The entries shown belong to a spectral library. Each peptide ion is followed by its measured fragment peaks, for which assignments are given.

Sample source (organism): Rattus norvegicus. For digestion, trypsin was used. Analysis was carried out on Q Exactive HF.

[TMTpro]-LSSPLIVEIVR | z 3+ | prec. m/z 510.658
110.071 103
120.081 345
136.076 122
175.119 301 y1
183.149 122 int(PL-28)
185.165 95
211.144 84 int(PL)
229.118 96 int(VE)
240.098 80
257.161 94 y2-17
305.215 194 whole tag
323.225 130
342.202 123 int(IVE)
348.257 175
387.271 225 y3
390.304 82 a1
418.299 291 b1
440.283 179
451.320 220
487.321 131 b2-18
505.331 229 b2
516.315 500 y4
556.341 91
564.368 123 a3
574.353 647 b3-18
592.363 999 b3
615.383 988 y5
728.467 309 y6
729.470 480
775.508 130
802.499 303 b5
803.502 432
842.553 183
965.628 110
978.429 110
1021.437 220
1057.584 224
1128.621 160
1176.655 186
1257.664 122
Match confidence: secure, 99%